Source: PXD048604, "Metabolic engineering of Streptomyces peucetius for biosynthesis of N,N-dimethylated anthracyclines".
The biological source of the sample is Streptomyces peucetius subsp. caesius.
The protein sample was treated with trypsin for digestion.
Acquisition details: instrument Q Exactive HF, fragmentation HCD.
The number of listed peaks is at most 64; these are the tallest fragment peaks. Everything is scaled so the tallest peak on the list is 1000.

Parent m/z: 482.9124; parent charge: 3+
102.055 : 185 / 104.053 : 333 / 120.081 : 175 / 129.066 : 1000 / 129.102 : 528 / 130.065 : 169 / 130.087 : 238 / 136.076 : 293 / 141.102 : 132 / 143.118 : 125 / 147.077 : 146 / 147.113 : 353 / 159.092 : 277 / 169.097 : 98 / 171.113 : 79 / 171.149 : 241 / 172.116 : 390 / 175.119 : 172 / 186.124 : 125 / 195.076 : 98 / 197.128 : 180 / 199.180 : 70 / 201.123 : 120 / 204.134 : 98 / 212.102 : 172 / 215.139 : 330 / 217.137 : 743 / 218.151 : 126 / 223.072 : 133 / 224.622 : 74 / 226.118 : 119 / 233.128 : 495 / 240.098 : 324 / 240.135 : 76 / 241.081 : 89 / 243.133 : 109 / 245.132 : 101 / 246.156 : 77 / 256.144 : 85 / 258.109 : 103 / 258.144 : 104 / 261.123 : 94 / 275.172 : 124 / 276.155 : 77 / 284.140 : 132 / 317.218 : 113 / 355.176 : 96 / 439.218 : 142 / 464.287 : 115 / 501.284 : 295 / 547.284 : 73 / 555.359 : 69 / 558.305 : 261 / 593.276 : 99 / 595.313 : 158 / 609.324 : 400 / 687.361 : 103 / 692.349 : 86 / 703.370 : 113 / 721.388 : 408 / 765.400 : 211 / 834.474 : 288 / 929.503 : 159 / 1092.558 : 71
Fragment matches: 147.113 (y1), 218.151 (y2), 501.284 (y4), 687.361 (y5), 929.503 (y7), 1092.558 (y8), 595.313 (y9++), 258.109 (b2), 129.102 (y1-H2O), 130.087 (y1-NH3), 201.123 (y2-NH3), 240.098 (b2-H2O), 241.081 (b2-NH3), 102.055 (a1), 355.176 (internal-PWA), 136.076 (immonium Y), 159.092 (immonium W)
First choice: EQPYGK[+57.0215]WPWAK 75%
Precursor neutral mass: 1445.715 Da